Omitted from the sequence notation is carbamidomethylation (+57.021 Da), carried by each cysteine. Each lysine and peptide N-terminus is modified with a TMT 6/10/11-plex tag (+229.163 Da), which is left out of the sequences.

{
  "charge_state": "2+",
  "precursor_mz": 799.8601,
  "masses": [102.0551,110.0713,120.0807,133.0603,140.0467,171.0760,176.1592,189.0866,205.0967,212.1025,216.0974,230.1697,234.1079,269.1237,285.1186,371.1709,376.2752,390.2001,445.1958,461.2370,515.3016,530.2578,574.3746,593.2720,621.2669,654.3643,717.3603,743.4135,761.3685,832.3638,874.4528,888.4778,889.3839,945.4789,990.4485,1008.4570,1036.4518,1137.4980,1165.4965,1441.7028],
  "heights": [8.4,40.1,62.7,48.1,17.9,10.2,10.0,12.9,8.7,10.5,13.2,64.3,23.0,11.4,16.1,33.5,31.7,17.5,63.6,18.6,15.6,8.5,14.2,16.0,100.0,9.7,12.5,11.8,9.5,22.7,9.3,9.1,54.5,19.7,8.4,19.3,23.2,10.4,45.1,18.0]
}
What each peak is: 621.2669 b3, 230.1697 cleaved tag, 120.0807 immonium F, 889.3839 b6, 133.0603 y1, 1165.4965 b8, 1036.4518 b7, 234.1079 y2, 832.3638 b5, 1008.4570 a7, 461.2370 b2, 390.2001 b1, 593.2720 a3, 216.0974 y2-H2O, 189.0866 internal ST, 269.1237 internal PNG, 212.1025 internal PN, 1137.4980 a8, 171.0760 internal ST-H2O, 205.0967 internal GF, 102.0551 immonium E
Ranking:
  CACPNGFELSTN | 99%
Chemical formula: C63[13C]4H104N17[15N]O23S2; Precursor mass error: -0.7 ppm; Matched intensity: 63%; Bonds covered: 9 of 11; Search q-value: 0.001; Protein: Uncharacterized protein (NEMVEDRAFT_v1g212, A7SBZ1); Location: 472-483; Taxon: Nematostella vectensis; Cleavage: one end was not made by the enzyme

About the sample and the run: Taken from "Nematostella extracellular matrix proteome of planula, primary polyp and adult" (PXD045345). The sample is from Nematostella vectensis. Experimental condition: material: decellularized mesoglea (extracellular matrix). Digestion was done with trypsin. Recorded on Q Exactive.